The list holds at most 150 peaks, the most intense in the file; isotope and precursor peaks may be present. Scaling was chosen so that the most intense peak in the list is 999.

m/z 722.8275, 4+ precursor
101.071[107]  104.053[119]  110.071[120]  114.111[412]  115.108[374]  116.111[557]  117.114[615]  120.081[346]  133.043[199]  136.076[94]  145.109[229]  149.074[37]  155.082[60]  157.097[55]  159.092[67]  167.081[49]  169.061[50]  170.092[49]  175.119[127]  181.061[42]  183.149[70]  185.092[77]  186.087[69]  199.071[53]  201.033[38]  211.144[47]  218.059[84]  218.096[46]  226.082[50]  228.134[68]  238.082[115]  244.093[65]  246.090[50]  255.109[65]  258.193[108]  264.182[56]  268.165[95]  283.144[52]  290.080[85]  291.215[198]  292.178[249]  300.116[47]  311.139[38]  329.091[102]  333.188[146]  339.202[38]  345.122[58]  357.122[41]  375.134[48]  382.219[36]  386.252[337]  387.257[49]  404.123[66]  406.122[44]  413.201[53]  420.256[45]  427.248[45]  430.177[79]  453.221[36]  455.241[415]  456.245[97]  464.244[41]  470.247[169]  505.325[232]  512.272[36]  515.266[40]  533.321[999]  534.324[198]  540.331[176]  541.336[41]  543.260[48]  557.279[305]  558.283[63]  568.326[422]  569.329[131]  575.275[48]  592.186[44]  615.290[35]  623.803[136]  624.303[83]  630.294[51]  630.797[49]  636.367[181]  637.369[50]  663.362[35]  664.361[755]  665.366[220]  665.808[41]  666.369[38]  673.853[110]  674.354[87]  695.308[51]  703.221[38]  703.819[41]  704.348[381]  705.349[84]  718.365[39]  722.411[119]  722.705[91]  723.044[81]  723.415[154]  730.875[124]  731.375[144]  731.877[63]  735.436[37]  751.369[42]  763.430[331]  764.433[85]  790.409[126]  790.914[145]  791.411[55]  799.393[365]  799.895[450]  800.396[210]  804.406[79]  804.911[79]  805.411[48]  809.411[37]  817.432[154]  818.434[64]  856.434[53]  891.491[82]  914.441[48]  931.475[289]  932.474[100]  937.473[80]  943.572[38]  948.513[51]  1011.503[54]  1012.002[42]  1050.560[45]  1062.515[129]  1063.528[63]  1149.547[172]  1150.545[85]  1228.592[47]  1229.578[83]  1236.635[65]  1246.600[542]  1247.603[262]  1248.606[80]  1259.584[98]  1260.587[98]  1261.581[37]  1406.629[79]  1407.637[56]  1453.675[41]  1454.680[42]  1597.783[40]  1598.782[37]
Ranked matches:
  (itraq4)-LQFMVQGC(cam)ENMC(cam)PSMNLFSHGTR (near certain)
Molecular formula: C118[13C]3H190N35[15N]O36S5
Share of listed intensity explained: 63%
Bonds covered: 18 of 22
Protein match: Acrosomal protein SP-10 (Acrv1, P50289)
Residues: 224-246
Species: Mus musculus
Neutral mass: 2887.281 Da
Annotated peaks:
ion	m/z
immonium Q	101.071
immonium M	104.053
immonium H	110.071
reporter	114.111
reporter	115.108
reporter	116.111
reporter	117.114
immonium F	120.081
immonium C(cam)	133.043
tag ion	145.109
int(PS-CO)	157.097
int(PS-H2O)	167.081
y1	175.119
int(PS)	185.092
int(QG)	186.087
int(GC(cam))	218.059
int(NM-CO)	218.096
int(EN-H2O)	226.082
int(VQ)	228.134
int(EN)	244.093
int(NM)	246.090
b1	258.193
int(C(cam)E)	290.080
y3	333.188
int(C(cam)PS)	345.122
int(ENM-H2O)	357.122
int(ENM)	375.134
b2	386.252
b2 isotope	387.257
int(C(cam)EN)	404.123
int(NMC(cam))	406.122
int(PSMN)	430.177
y4-NH3	453.221
y4	470.247
a3	505.325
b3	533.321
b3 isotope	534.324
int(PSMNL)	543.260
y5	557.279
y5 isotope	558.283
y10++	575.275
y11-NH3++	615.290
y11++	623.803
y11++ isotope	624.303
a4	636.367
a4 isotope	637.369
b4	664.361
b4 isotope	665.366
b4 2nd isotope	666.369
y12-NH3++	695.308
y12++	703.819
y6	704.348
y6 isotope	705.349
a5	735.436
b5	763.430
b5 isotope	764.433
y7	817.432
y7 isotope	818.434
b6	891.491
y8-NH3	914.441
y8	931.475
y8 isotope	932.474
b7	948.513
y9	1062.515
y10	1149.547
y10 isotope	1150.545
y11-H2O	1228.592
y11-NH3	1229.578
y11	1246.600
y11 isotope	1247.603
y11 2nd isotope	1248.606
y12	1406.629
y12 isotope	1407.637

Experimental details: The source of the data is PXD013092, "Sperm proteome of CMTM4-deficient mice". The sample comes from Mus musculus. Experimental condition: material: sperm; itraq mix: Cmtm4 knockout and wild type. Cleaved with trypsin. Mass spectrometer: Q Exactive.